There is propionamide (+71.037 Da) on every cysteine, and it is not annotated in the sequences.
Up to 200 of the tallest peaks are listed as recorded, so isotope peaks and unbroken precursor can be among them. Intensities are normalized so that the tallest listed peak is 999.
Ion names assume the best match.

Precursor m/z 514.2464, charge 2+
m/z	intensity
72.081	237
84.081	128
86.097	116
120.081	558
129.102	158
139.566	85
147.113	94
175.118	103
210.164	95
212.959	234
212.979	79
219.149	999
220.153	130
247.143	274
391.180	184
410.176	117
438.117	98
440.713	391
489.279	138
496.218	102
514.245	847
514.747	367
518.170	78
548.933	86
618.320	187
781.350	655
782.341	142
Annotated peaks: 147.113 is y1, 489.279 is y4, 618.320 is y5, 781.350 is y6, 391.180 is y6++, 440.713 is y7++, 247.143 is b2, 410.176 is b3, 129.102 is y1-H2O, 219.149 is a2, 514.245 is prec++, 72.081 is imm(V), 84.081 is imm(K-NH3), 120.081 is imm(F), 220.153 is a2 isotope, 514.747 is prec++ isotope
Leading candidate: FVM(diox)EEGRK
Certainty: high
Lower-ranked matches: none in contention
Modifications: dioxidation on M3; Monoisotopic mass: 1026.4804 Da; Intensity explained: 82%; Cleavages seen: 5 of 7; Order not shown by the fragments: E5-R7

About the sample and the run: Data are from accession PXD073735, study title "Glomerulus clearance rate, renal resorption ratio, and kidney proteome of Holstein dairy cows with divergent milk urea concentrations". In terms of species, the sample is from Bos taurus. Sample conditions: strain: German Holstein; material: kidney cortex and medulla; medium: total mixed ration, 15% crude protein. Protease: trypsin. MS used: Q Exactive HF.